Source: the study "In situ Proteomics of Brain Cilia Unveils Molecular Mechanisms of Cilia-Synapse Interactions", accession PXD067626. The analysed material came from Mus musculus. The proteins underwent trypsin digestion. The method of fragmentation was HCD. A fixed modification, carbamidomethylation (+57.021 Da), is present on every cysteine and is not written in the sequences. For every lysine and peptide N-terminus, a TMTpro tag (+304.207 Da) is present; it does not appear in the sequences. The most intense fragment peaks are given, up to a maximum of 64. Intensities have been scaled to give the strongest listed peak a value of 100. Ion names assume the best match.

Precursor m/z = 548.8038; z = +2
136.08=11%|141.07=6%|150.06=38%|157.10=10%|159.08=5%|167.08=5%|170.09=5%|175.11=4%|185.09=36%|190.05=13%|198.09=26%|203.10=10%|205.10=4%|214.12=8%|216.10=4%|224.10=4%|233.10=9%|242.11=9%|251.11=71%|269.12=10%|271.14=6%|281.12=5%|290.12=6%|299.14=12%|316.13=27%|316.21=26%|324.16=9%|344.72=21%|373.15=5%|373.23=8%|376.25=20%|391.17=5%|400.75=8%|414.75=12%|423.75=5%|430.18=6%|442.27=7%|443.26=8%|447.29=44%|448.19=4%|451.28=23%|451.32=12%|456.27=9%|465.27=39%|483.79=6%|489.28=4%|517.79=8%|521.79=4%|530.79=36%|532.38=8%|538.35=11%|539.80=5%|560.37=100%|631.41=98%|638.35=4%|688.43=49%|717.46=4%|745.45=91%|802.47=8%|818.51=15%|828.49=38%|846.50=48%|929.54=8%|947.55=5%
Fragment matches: 150.06: y_1, 251.11: y_2, 376.25: b_1, 447.29: b_2, 560.37: b_3, 631.41: b_4, 688.43: b_5, 745.45: b_6, 846.50: b_7, 947.55: b_8, 233.10: y_2-H2O, 391.17: y_4-H2O, 448.19: y_5-H2O, 828.49: b_7-H2O, 929.54: b_8-H2O, 532.38: a_3, 717.46: a_6, 818.51: a_7, 539.80: p-H2O²⁺, 141.07: GT-H2O internal, 159.08: GT internal, 175.11: TT-CO internal, 185.09: TT-H2O internal, 198.09: GGT-H2O internal, 203.10: TT internal, 216.10: GGT internal
Leading candidate: AALAGGTTM [confident]
Calculated monoisotopic mass: 1095.5919 Da
Backbone bonds with an ion: 8 of 8
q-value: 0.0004
Measured neutral mass: 1095.593 Da